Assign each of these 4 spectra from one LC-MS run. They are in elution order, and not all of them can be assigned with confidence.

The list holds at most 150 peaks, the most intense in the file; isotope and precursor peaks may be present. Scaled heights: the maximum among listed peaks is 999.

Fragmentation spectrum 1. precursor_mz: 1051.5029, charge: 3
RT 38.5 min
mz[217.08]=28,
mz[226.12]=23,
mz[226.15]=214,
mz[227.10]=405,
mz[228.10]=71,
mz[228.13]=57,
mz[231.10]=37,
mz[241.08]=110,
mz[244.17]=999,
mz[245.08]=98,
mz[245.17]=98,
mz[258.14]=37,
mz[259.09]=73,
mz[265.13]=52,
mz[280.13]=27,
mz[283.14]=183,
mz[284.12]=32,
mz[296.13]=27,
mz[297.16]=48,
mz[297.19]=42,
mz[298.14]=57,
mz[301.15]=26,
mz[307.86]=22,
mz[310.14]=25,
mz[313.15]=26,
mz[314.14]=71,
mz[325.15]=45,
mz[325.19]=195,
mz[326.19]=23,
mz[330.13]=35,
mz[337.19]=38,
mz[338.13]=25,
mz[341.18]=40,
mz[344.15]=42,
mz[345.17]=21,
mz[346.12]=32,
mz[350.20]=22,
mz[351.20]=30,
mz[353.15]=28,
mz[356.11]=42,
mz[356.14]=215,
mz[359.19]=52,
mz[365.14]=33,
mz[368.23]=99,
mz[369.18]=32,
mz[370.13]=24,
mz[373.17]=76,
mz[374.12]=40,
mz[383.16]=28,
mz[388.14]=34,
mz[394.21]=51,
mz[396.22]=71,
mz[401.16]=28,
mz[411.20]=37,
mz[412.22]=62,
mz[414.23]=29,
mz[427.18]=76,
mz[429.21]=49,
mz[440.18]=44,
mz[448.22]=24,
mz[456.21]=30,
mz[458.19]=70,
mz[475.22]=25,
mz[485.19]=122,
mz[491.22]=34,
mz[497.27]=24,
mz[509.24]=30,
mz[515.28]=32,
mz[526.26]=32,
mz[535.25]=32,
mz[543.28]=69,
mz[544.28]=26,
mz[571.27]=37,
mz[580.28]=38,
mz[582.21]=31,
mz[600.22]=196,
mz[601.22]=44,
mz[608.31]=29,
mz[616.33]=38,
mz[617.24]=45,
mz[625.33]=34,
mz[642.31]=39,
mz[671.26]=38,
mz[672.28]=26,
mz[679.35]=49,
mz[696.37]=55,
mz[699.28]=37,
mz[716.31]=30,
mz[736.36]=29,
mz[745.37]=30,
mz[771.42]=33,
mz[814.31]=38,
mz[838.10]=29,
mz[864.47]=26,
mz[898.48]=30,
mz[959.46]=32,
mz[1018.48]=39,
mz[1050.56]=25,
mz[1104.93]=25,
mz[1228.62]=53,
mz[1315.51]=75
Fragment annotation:
* 244.17 = y(2) +PK
* 359.19 = y(3) +D
* 515.28 = y(5) +GV
* 258.14 = y(5)++
* 616.33 = y(6) +T
* 745.37 = y(7) +E
* 959.46 = y(9) +VD
* 283.14 = b(3) +APN
* 396.22 = b(4) +L
* 696.37 = b(7) +SNV
* 226.15 = y(2)-H2O
* 341.18 = y(3)-H2O
* 497.27 = y(5)-H2O
* 265.13 = b(3)-H2O
* 580.28 = b(6)-NH3
* 736.36 = b(8)-NH3
* 368.23 = a(4)
* 228.13 = VGA internal
* 280.13 = APE-H2O internal
* 296.13 = PES-H2O internal
* 297.19 = AKP internal
* 298.14 = APE internal
* 301.15 = SNV internal
* 314.14 = PES internal
* 325.19 = PNL internal
* 330.13 = DVD internal
* 338.13 = PEE-H2O internal
* 344.15 = EDV internal
* 346.12 = DET internal
* 356.11 = EED-H2O internal
* 356.14 = PEE internal
* 369.18 = GVDP internal
* 370.13 = EEE-H2O internal
* 373.17 = TGVD internal
* 374.12 = EED internal
* 388.14 = EEE internal
* 414.23 = LSNV internal
* 427.18 = APEE internal
* 429.21 = NLSN internal
* 458.19 = PESSG internal
* 526.26 = PNLSN internal
* 571.27 = PESSGI internal
* 600.22 = PEEED internal
* 625.33 = PNLSNV internal
* 245.17 = y(2) iso1
* 326.19 = PNL internal iso1
* 601.22 = PEEED internal iso1
Rank 1: APNLSNVGAKPESSGIAPEEEDVDETGVDPK as its M+1 isotope (confidence 0.90)

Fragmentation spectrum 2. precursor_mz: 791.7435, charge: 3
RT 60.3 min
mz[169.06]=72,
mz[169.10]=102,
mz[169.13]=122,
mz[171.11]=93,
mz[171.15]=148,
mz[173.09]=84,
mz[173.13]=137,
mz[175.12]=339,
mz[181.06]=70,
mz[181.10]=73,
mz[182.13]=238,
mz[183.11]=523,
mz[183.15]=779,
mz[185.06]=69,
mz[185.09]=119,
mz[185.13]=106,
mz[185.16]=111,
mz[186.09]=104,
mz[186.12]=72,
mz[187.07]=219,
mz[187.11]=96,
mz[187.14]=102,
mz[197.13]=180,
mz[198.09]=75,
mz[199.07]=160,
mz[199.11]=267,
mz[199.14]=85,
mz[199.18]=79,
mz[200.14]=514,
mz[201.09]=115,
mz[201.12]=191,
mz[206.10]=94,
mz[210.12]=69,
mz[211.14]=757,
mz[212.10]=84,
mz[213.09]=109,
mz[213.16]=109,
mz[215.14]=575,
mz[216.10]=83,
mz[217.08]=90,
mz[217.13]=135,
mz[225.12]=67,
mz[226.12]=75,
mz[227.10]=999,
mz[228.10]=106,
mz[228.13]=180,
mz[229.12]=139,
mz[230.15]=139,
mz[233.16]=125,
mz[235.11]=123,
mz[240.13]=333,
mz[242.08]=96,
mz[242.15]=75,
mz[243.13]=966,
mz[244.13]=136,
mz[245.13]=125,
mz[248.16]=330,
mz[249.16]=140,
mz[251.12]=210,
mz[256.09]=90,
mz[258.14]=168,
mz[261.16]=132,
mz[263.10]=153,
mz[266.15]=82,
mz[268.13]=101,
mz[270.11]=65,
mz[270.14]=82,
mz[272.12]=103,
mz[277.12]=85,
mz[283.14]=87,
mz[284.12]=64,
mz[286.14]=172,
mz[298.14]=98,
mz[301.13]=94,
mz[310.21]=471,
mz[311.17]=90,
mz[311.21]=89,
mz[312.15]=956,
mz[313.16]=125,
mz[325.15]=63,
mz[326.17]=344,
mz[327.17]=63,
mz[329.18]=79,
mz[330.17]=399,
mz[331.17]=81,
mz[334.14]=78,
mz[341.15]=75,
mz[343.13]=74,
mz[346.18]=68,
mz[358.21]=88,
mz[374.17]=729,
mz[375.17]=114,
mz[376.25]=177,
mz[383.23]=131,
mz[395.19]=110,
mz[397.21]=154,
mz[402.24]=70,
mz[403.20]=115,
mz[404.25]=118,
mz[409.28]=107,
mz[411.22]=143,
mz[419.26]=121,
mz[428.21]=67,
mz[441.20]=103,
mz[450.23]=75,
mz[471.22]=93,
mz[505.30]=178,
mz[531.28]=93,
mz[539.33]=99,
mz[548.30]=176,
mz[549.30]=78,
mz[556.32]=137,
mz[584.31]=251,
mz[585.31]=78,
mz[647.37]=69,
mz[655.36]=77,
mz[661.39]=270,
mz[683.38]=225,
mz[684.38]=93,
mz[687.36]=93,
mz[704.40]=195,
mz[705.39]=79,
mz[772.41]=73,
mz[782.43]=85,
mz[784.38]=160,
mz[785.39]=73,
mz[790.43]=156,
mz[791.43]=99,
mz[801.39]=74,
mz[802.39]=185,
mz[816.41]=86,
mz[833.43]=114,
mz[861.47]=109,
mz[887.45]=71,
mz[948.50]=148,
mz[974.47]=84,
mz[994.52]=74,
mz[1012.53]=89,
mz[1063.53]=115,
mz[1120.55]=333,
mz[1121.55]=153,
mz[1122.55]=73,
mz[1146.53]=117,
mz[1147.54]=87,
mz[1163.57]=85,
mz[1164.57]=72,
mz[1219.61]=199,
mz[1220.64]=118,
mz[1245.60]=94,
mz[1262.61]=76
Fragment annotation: -
Rank 1: unassigned

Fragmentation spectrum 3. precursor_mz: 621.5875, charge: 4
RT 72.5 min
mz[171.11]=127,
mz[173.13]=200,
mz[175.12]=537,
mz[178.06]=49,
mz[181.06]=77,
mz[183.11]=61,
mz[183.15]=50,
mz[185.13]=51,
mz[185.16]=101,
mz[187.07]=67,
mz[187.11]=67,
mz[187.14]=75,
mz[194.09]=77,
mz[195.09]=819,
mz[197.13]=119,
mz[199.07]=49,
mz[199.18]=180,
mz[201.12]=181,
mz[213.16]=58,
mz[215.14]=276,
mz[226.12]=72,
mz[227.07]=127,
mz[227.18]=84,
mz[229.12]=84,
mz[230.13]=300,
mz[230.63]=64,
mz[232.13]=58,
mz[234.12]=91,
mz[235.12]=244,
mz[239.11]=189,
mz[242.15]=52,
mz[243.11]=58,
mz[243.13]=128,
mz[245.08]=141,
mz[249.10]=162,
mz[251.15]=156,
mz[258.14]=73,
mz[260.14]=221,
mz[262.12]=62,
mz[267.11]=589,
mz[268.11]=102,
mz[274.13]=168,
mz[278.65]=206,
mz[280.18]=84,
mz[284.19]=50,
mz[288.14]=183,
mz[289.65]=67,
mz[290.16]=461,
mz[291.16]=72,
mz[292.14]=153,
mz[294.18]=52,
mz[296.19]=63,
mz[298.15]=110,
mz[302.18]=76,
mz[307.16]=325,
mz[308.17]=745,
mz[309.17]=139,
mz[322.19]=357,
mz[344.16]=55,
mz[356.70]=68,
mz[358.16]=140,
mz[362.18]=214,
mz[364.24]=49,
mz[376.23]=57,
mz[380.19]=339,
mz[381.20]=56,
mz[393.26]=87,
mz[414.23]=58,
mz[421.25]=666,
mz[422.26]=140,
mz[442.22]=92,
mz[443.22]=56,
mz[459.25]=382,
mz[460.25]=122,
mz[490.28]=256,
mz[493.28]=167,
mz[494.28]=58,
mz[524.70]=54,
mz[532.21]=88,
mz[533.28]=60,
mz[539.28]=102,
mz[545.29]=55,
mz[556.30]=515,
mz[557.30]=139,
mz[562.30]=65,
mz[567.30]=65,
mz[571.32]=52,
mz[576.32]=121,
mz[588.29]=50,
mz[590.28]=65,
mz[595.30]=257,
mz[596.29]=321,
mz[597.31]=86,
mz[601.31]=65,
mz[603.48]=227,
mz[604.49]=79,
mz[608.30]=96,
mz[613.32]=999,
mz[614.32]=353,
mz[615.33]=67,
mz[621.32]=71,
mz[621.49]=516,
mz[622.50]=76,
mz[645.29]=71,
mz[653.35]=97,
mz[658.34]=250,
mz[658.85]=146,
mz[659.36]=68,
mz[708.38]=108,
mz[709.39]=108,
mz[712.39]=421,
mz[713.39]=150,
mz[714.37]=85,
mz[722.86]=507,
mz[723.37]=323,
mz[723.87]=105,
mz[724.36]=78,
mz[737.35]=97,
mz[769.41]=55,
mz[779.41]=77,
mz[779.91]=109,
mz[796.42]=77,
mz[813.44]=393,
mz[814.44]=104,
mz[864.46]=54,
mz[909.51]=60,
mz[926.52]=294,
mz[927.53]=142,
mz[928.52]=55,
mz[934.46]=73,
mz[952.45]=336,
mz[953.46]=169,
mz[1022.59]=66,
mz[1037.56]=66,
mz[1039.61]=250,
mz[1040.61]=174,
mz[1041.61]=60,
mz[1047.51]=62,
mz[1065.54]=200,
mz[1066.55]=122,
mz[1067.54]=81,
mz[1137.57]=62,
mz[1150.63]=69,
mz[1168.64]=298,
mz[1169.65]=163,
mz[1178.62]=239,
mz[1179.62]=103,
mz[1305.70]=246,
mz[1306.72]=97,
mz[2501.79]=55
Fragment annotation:
* 175.12 = y(1) +R
* 322.19 = y(2) +F
* 459.25 = y(3) +H
* 230.13 = y(3)++
* 556.30 = y(4) +P
* 278.65 = y(4)++
* 613.32 = y(5) +G
* 307.16 = y(5)++
* 712.39 = y(6) +V
* 356.70 = y(6)++
* 813.44 = y(7) +T
* 926.52 = y(8) +L
* 1039.61 = y(9) +I
* 1168.64 = y(10) +E
* 1305.70 = y(11) +H
* 653.35 = y(11)++
* 195.09 = b(2) +HG
* 308.17 = b(3) +I
* 421.25 = b(4) +I
* 595.30 = b(5) +C(pam)
* 298.15 = b(5)++
* 708.38 = b(6) +I
* 952.45 = b(8) +ED
* 1065.54 = b(9) +L
* 533.28 = b(9)++
* 1178.62 = b(10) +I
* 658.34 = b(11)++ +H
* 722.86 = b(12)++ +E
* 779.41 = b(13)++ +I
* 442.22 = y(3)-NH3
* 539.28 = y(4)-NH3
* 596.29 = y(5)-NH3
* 1150.63 = y(10)-H2O
* 576.32 = y(10)-NH3++
* 290.16 = b(3)-H2O
* 280.18 = a(3)
* 393.26 = a(4)
* 171.11 = GI internal
* 173.13 = TV-CO internal
* 183.11 = TV-H2O internal
* 187.14 = LT-CO internal
* 197.13 = LT-H2O internal
* 199.18 = II-CO internal
* 201.12 = TV internal
* 215.14 = LT internal
* 227.07 = ED-H2O internal
* 227.18 = II internal
* 229.12 = DL internal
* 235.12 = PH internal
* 239.11 = HE-CO internal
* 243.13 = IE internal
* 245.08 = ED internal
* 249.10 = HE-H2O internal
* 251.15 = IH internal
* 258.14 = TVG internal
* 260.14 = IC(pam)-CO internal
* 267.11 = HE internal
* 284.19 = GII internal
* 288.14 = IC(pam) internal
* 292.14 = GPH internal
* 358.16 = IED internal
* 362.18 = IHE-H2O internal
* 364.24 = LIH internal
* 380.19 = IHE internal
* 493.28 = LIHE internal
* 230.63 = y(3)++ iso1
* 268.11 = HE internal iso1
* 291.16 = b(3)-H2O iso1
* 309.17 = b(3) iso1
* 422.26 = b(4) iso1
* 460.25 = y(3) iso1
* 494.28 = LIHE internal iso1
* 557.30 = y(4) iso1
* 614.32 = y(5) iso1
* 615.33 = y(5) iso2
* 658.85 = b(11)++ iso1
* 713.39 = y(6) iso1
* 723.37 = b(12)++ iso1
* 723.87 = b(12)++ iso2
* 779.91 = b(13)++ iso1
* 814.44 = y(7) iso1
* 927.53 = y(8) iso1
* 953.46 = b(8) iso1
* 1040.61 = y(9) iso1
* 1041.61 = y(9) iso2
* 1066.55 = b(9) iso1
* 1169.65 = y(10) iso1
* 1179.62 = b(10) iso1
Rank 1: HGIIC(pam)IEDLIHEILTVGPHFR (confidence 0.90)

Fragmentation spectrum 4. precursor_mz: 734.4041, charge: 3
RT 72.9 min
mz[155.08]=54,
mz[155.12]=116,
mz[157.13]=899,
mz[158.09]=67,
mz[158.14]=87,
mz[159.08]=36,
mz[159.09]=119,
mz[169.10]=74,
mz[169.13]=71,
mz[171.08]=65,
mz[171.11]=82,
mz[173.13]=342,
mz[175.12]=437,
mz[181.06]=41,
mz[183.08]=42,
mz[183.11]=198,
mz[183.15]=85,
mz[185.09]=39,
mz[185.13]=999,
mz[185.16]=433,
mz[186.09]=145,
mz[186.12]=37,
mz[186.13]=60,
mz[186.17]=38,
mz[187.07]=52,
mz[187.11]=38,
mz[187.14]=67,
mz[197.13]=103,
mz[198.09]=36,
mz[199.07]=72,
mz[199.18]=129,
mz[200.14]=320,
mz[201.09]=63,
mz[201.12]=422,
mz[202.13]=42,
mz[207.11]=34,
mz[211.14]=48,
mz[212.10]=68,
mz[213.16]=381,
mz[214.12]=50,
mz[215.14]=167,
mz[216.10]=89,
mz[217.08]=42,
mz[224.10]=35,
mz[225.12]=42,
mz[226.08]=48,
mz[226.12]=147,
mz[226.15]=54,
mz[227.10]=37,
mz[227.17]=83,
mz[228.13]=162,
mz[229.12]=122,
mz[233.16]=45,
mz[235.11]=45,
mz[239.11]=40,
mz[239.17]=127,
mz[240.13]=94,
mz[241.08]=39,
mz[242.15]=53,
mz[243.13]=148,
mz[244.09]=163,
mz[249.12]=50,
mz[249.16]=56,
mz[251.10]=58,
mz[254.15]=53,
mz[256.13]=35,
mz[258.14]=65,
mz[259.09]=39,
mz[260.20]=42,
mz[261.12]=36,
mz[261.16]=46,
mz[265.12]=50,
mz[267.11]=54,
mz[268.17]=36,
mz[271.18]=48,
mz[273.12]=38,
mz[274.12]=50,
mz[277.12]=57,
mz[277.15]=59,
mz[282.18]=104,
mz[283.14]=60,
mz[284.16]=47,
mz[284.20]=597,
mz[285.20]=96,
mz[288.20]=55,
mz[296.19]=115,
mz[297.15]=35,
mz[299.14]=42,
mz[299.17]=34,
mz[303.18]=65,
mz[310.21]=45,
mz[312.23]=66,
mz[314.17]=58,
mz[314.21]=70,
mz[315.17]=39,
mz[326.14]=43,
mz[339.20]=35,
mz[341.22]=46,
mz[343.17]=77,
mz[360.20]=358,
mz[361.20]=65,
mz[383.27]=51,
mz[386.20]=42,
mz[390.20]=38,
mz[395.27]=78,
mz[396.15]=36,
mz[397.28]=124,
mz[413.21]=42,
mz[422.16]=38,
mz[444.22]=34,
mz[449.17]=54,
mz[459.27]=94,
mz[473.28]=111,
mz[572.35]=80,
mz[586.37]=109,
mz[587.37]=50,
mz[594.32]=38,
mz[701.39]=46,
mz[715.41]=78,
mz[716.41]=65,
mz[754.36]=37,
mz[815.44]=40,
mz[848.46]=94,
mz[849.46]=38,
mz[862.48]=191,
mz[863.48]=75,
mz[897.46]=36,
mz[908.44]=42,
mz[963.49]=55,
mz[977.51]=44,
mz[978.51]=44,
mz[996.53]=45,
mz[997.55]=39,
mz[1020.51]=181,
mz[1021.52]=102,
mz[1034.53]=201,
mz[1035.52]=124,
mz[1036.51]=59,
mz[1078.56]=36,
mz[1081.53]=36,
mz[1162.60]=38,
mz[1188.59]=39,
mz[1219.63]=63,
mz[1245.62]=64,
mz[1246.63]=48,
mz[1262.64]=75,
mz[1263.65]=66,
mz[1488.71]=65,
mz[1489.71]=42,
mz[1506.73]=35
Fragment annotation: -
Rank 1: not identified

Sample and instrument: The proteins had been digested by trypsin. Which fragmentation method? HCD.